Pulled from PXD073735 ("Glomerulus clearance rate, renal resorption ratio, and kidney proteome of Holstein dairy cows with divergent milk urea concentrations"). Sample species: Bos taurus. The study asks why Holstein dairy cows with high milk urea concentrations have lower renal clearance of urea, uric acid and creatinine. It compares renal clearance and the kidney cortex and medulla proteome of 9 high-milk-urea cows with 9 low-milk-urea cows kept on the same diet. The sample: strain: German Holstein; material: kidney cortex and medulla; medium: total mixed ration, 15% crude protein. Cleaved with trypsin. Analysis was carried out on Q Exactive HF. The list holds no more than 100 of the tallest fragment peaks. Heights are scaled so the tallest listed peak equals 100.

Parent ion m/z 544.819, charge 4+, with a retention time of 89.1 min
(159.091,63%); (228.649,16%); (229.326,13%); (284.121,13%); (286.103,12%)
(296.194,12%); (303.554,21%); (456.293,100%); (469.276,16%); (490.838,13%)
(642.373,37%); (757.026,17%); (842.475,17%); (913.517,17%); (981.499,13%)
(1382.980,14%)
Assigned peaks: y4 = 456.293, y4 2+ = 228.649, y5 +W = 642.373, y7 +SL = 842.475, y8 +A = 913.517, b5 = 469.276, immonium W = 159.091
Peptide: QAVAVPLALAETVASLWPALR, 90%
Formula: C101H166N26O27 | Theoretical neutral mass: 2175.2416 Da | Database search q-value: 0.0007 | From protein: Formimidoyltransferase-cyclodeaminase (FTCD, A0A3Q1MBB6) | Position in protein: 530-550 | Protein's organism: Bos taurus | Order not fixed by the main ion series: Q1-V5, P6-V13, S15-L16, P18-R21